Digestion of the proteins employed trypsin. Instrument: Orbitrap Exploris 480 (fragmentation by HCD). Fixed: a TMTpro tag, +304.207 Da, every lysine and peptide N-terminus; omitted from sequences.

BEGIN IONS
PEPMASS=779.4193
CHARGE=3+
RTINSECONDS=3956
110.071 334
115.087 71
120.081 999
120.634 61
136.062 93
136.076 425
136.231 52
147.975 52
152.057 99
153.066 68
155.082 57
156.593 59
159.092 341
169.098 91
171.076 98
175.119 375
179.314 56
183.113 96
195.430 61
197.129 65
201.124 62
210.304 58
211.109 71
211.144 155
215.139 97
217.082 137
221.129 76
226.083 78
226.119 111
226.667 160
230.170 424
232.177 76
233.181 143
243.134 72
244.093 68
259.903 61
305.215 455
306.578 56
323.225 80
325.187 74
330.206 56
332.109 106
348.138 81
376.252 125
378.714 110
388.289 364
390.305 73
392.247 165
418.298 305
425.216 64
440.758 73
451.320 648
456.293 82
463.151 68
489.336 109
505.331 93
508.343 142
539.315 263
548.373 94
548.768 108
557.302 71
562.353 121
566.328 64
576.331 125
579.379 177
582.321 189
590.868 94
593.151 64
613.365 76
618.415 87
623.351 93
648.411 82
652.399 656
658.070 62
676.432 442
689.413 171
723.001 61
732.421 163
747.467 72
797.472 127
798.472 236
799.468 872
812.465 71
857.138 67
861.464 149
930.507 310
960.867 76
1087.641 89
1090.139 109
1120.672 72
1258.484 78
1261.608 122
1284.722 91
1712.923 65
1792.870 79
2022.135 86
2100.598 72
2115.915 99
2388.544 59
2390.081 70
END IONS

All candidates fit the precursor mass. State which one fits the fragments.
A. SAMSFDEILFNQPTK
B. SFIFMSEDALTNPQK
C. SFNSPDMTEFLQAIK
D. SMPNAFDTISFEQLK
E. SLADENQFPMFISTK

SFIFMSEDALTNPQK, choice B. Ion matches (b and y): 3 for A, 9 for B, 3 for C, 2 for D and 3 for E.

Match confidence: 0.99
Annotated peaks:
451.320: y1
579.379: y2
676.432: y3
392.247: b1
539.315: b2
652.399: b3
799.468: b4
930.507: b5
1261.608: b8
562.353: y2-NH3
330.206: y3-NH3++
332.109: int SED
463.151: int MSED
120.081: F immonium
305.215: whole tag